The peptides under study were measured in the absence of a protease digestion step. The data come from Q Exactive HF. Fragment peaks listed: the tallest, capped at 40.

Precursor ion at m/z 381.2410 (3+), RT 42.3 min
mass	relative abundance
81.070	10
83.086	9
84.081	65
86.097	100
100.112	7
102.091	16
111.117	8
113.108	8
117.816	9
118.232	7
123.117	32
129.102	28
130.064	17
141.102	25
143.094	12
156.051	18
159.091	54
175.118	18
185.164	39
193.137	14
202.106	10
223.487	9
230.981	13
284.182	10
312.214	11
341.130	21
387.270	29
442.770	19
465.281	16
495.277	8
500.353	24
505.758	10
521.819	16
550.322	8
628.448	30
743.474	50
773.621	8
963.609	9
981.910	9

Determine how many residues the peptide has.
Residues: 9.

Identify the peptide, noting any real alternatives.
#1 VLWDKIVLR (confident)

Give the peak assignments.
| m/z | ion |
|---|---|
| 86.097 | imm. L/I |
| 84.081 | imm. K-NH3 |
| 159.091 | imm. W |
| 743.474 | y6 |
| 185.164 | a2 |
| 628.448 | y5 |
| 387.270 | y3 |
| 500.353 | y4 |
| 175.118 | y1 |
| 465.281 | y7²⁺ |
| 521.819 | y8²⁺ |

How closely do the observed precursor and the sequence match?
m/z calculated: 381.2412. Resulting error: -0.7 ppm.

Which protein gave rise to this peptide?
Signal peptidase complex subunit 3 (SPCS3, P61009), residues 104 to 112.

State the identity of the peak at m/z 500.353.
The annotation at m/z 500.353 is y4, which stands for the last 4 residues (IVLR), charge 1+.